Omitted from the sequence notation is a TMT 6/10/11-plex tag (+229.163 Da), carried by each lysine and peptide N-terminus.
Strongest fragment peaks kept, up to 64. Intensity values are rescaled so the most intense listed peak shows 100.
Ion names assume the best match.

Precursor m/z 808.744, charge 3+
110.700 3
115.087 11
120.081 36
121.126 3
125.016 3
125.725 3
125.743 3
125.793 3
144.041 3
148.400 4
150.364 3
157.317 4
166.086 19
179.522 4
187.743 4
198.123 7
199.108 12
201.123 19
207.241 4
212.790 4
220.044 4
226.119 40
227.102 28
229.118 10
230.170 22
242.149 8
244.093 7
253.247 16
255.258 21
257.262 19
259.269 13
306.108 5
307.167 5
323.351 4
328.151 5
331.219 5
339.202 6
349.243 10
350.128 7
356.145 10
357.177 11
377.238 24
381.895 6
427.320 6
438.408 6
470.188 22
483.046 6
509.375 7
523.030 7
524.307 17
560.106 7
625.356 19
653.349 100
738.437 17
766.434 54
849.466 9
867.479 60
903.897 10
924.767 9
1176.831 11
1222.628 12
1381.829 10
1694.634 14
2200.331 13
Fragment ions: 166.086 y(1), 377.238 b(1), 524.307 b(2), 653.349 b(3), 766.434 b(4), 867.479 b(5), 1222.628 b(8), 849.466 b(5)-H2O, 349.243 a(1), 625.356 a(3), 738.437 a(4), 198.123 int. PQ-CO, 199.108 int. TP, 201.123 int. DL-CO, 226.119 int. PQ, 227.102 int. PE, 229.118 int. DL, 242.149 int. QL, 244.093 int. EN, 328.151 int. TPE, 339.202 int. PQL, 356.145 int. PEE, 357.177 int. LQD, 470.188 int. PEEN, 120.081 F immonium, 230.170 tag ion
Possible peptides:
#1 FFEITPEENPQLQDLDIF, probability 90%
Modifications: only the fixed ones
Formula: C110[13C]4H167N22[15N]O35
Theoretical neutral mass: 2423.2099 Da
Bonds covered: 7 of 17
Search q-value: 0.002
Protein: Cupin type-1 domain-containing protein (KIW84_056125, A0A9D5AGJ1)
Specificity: one end was not made by the enzyme
Residues the ladder does not order: P6-E8, N9-I17

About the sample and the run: Source organism: Lathyrus oleraceus subsp. oleraceus. Sample conditions: material: seed protein isolate. Proteins were proteolysed with trypsin. The mass spectrometer used for acquisition was Q Exactive.